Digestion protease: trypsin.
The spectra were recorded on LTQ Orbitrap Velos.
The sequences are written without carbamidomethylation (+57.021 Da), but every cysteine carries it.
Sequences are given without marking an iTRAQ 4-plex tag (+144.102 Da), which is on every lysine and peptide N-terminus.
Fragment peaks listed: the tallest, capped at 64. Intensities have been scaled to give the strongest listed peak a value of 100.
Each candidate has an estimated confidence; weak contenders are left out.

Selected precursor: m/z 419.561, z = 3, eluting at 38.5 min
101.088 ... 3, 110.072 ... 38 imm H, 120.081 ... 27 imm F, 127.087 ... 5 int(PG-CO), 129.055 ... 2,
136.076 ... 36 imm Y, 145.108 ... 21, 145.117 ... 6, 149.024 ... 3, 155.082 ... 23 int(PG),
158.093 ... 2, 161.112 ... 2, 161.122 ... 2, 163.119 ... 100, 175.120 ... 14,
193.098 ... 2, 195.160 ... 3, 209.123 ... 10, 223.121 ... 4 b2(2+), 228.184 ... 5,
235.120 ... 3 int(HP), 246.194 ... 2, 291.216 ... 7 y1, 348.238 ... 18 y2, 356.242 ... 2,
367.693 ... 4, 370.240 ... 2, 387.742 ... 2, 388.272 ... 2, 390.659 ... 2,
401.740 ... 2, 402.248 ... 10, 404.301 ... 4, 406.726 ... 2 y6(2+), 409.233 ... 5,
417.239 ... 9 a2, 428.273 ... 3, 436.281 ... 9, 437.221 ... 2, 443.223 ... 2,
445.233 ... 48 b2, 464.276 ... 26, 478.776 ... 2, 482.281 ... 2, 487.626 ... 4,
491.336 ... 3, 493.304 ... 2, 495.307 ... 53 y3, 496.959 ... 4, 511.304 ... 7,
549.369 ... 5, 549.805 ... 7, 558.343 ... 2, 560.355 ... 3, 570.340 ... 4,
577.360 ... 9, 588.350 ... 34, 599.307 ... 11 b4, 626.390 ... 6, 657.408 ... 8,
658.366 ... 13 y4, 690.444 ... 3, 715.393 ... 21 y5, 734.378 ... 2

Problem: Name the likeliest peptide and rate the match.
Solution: YHPGYFGK
Certainty: 99%

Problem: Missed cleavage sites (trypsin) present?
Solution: Missed sites: 0.

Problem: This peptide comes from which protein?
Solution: Large ribosomal subunit protein uL15 (RPL27A, P46776), residues 48 to 55.